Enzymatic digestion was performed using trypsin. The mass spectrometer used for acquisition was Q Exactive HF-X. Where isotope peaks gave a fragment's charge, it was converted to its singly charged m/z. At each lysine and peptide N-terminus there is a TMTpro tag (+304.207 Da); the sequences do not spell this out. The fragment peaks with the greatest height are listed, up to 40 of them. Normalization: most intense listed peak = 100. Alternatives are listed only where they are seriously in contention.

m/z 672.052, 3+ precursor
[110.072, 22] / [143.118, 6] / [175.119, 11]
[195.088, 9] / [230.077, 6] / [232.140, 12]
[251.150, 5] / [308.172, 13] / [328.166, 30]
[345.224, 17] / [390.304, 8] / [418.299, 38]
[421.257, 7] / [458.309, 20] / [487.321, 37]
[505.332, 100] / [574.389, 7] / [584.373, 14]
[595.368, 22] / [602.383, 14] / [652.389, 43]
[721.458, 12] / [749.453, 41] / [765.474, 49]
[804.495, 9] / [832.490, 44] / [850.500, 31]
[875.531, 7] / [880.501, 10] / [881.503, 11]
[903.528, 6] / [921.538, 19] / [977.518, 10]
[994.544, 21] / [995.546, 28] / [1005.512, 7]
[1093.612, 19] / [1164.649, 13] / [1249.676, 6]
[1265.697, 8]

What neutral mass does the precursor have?
A neutral mass of 2013.134 Da follows from (m/z − 1.00728) × 3.

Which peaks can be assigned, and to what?
110.072 [imm(H)]; 175.119 [y1]; 195.088 [internal GH]; 230.077 [internal ND]; 232.140 [y2]; 251.150 [internal HL]; 308.172 [internal LGH]; 345.224 [y3]; 390.304 [a1]; 418.299 [b1]; 421.257 [internal LGHL]; 458.309 [y4]; 487.321 [b2-H2O]; 505.332 [b2]; 574.389 [a3]; 584.373 [b3-H2O]; 595.368 [y5]; 602.383 [b3]; 652.389 [y6]; 721.458 [a4]; 749.453 [b4]; 765.474 [y7]; 832.490 [b5-H2O]; 850.500 [b5]; 880.501 [y8]; 881.503 [y8 13C]; 903.528 [b6-H2O]; 921.538 [b6]; 977.518 [y9-NH3]; 994.544 [y9]; 1093.612 [y10]; 1164.649 [y11]; 1249.676 [b9]; 1265.697 [y12]

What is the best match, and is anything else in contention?
#1 ISPFTAVNDLGHLLGR (99%)

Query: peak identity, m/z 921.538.
The ion b6 accounts for m/z 921.538: the first 6 residues (ISPFTA), charge 1+.

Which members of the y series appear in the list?
y1, y2, y3, y4, y5, y6, y7, y8, y9, y10, y11 and y12.